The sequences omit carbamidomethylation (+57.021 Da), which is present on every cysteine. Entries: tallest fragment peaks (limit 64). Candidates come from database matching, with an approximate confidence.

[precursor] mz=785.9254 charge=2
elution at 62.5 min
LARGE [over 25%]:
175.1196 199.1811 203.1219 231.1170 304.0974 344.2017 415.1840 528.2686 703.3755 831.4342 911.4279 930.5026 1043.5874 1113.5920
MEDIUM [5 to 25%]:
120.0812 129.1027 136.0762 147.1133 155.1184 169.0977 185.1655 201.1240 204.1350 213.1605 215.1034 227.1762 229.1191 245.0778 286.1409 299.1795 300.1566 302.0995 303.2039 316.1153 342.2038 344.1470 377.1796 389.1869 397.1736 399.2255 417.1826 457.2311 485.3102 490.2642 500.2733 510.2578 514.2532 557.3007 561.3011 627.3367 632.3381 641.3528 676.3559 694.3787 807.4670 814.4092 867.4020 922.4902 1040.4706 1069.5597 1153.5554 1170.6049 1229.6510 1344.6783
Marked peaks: y1 175.12 | y3 377.18 | y4 490.26 | y5 561.30 | y6 632.34 | y7 703.38 | y8 831.43 | y9 930.50 | y10 1043.59 | y12 1229.65 | y13 1344.68 | b2 227.18 | b3 342.20 | b4 457.23 | b5 528.27 | b6 641.35 | y8-NH3 814.41 | b5-H2O 510.26 | b9-NH3 922.49 | a2 199.18 | a5 500.27 | internal DAL 300.16 | internal DDA 302.10 | internal LDD 344.15 | internal DALV 399.23 | internal LDDA 415.18
Best match: ILDDALVQAAALSDR
Confidence in the match: 99%
Theoretical neutral mass: 1569.8362 Da; Precursor neutral mass: 1569.836 Da
Apparently also in the isolation window: VDTSTFDIDYIGVK [z=2] - y1 147.11 | b2 215.10 | y3 303.20 | y6 694.38 | y7 807.47 | y9 1069.56 | y10 1170.60

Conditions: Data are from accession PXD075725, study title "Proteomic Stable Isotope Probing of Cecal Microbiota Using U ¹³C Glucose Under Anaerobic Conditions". Sample details: organism: mouse cecal microbiota; treatment: 100% U-13C glucose labelling; medium: deoxygenated M9 medium with 0.3 g/L sodium thioglycolate; setting: anaerobic incubation. Peptides were produced with trypsin as the protease. Data were collected with HCD fragmentation on Orbitrap Fusion Lumos.